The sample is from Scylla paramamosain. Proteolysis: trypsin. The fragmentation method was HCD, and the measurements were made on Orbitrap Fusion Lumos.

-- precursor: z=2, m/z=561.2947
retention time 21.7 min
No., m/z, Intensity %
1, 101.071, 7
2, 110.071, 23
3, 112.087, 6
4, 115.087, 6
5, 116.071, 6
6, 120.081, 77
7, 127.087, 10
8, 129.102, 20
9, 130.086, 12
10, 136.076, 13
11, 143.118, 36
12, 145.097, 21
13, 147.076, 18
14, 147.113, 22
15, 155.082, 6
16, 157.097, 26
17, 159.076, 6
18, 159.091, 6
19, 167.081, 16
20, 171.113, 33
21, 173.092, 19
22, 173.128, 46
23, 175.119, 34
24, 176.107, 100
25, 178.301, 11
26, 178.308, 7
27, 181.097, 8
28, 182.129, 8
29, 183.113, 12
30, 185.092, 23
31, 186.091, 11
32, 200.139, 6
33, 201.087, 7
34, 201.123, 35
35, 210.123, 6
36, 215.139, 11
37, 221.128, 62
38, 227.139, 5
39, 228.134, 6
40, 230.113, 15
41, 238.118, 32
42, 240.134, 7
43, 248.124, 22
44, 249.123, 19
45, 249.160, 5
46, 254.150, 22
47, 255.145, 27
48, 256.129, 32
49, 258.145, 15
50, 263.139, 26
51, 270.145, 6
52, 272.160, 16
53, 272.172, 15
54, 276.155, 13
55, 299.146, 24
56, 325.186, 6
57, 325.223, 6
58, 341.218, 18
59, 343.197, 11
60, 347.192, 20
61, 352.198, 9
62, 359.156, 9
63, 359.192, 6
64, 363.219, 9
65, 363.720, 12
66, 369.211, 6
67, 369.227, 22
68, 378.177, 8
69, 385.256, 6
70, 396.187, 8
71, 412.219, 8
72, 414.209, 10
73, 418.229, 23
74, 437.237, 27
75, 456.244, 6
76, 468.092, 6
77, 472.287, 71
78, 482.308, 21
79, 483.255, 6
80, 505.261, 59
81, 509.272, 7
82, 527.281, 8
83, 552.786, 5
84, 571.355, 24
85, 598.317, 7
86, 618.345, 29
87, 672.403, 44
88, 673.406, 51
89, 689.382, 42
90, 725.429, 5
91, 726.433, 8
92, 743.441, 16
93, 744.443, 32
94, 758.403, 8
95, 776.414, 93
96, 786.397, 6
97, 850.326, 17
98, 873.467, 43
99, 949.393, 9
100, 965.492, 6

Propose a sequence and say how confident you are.
FTPSAISAAEK
Posterior probability: 99%

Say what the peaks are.
776.414  y(8)
120.081  immonium F
221.128  a(2)
505.261  y(5)
873.467  y(9)
689.382  y(7)
238.118  int PSA-H2O
256.129  int PSA
618.345  y(6)
437.237  y(9)^2+
418.229  y(4)
254.150  int SAI-H2O
147.113  y(1)
129.102  y(1)-H2O
347.192  y(3)
249.123  b(2)
272.160  int SAI
258.145  y(2)-H2O
230.113  int SAA
276.155  y(2)
130.086  y(1)-NH3
343.197  int AISA
359.156  int SAAE
758.403  y(8)-H2O
527.281  int PSAISA
359.192  int SAIS
456.244  int PSAIS
369.211  int PSAI
552.786  parent-NH3^2+

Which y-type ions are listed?
y1, y2, y3, y4, y5, y6, y7, y8 and y9.

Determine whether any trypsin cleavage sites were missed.
Zero.